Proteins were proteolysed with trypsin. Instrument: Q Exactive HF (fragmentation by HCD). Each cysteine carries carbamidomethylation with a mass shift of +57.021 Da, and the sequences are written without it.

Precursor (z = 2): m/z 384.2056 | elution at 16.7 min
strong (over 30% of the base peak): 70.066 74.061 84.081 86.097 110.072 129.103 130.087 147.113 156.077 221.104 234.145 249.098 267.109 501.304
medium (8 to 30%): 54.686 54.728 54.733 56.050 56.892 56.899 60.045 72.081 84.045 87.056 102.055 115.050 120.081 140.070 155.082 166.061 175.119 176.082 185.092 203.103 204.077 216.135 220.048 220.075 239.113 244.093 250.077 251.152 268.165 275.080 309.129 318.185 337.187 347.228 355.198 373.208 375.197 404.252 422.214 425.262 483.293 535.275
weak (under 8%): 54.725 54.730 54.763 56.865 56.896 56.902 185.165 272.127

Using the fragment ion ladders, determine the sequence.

The precursor is at m/z 384.2056, its charge is 2+, and its neutral mass is 766.397 Da.

y ions: C-terminus first, starting mass water plus a proton (19.018):
y1 147.113: +128.095 = K
y2 234.145: +87.032 = S
y3 347.228: +113.083 = L/I
y4 404.252: +57.024 = G
y5 501.304: +97.052 = P
MH+ - last y ion: 266.10 = a gap consistent with E + H

Putting the steps together: [266.10 Da]PGLSK. This is not a full sequence. Each L may be isoleucine.

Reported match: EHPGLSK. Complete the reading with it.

- EH: calculated 266.102, observed 266.10
Its calculated mass is 766.397 Da, and the precursor gives 766.397.

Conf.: 0.99
Peak assignments: [(147.113, "y1"), (234.145, "y2"), (347.228, "y3"), (404.252, "y4"), (501.304, "y5"), (267.109, "b2"), (129.103, "y1-H2O"), (130.087, "y1-NH3"), (216.135, "y2-H2O"), (483.293, "y5-H2O"), (249.098, "b2-H2O"), (102.055, "a1"), (239.113, "a2"), (375.197, "p-H2O²⁺"), (155.082, "internal-PG"), (268.165, "internal-PGL"), (355.198, "internal-PGLS"), (60.045, "S immonium"), (70.066, "P immonium"), (84.045, "E-H2O immonium"), (84.081, "K-NH3 immonium"), (86.097, "L/I immonium"), (110.072, "H immonium")]